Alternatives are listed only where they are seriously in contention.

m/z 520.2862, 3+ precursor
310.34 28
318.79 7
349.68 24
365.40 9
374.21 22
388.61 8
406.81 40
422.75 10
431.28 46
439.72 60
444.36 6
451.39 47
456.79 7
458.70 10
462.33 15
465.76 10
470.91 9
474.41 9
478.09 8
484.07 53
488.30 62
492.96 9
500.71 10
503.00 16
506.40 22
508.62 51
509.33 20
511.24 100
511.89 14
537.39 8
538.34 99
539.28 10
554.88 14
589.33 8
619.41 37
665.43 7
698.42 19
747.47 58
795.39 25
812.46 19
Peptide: [TMTpro]-SNLQNC[Carbamidomethyl]SK[TMTpro]
Assignment confidence: 99%
Modified residues: a TMTpro tag on the N-terminus, carbamidomethylation on C6 and a TMTpro tag on K8 | Calculated mass: 1557.8430 Da | Precursor mass error: -4.0 ppm | Share of listed intensity explained: 62% | Bond coverage: 6 of 7 | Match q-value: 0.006 | Source protein: DNA polymerase delta subunit 3 (POLD3, Q15054) | Protein positions: 124-131 | Neutral mass: 1557.837 Da | Order taken from the database: S1-N2
Peak annotations:
310.34 28 ?
318.79 7 ?
349.68 24 ?
365.40 9 b_4-H2O^2+
374.21 22 b_4^2+
388.61 8 ?
406.81 40 y_4^2+
422.75 10 ?
431.28 46 b_5^2+
439.72 60 ?
444.36 6 ?
451.39 47 y_1
456.79 7 ?
458.70 10 ?
462.33 15 ?
465.76 10 ?
470.91 9 y_5^2+
474.41 9 ?
478.09 8 ?
484.07 53 ?
488.30 62 b_2-H2O
492.96 9 ?
500.71 10 ?
503.00 16 ?
506.40 22 b_2
508.62 51 ?
509.33 20 ?
511.24 100 b_6^2+
511.89 14 ?
537.39 8 ?
538.34 99 y_2
539.28 10 y_2 iso1
554.88 14 b_7^2+
589.33 8 ?
619.41 37 b_3
665.43 7 ?
698.42 19 y_3
747.47 58 b_4
795.39 25 y_4-NH3
812.46 19 y_4

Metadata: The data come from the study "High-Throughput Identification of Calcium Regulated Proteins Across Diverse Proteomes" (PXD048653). Organism(s): Homo sapiens. The sample: strain: HEK293T; material: cell lysate, soluble fraction after heating; treatment: thermal gradient 42-62 °C (PISA); fraction: 3. Enzymatic digestion was performed using trypsin. Fragmentation was carried out by CID, with Orbitrap Eclipse as the instrument. Fragment m/z values are accurate only to about 0.5.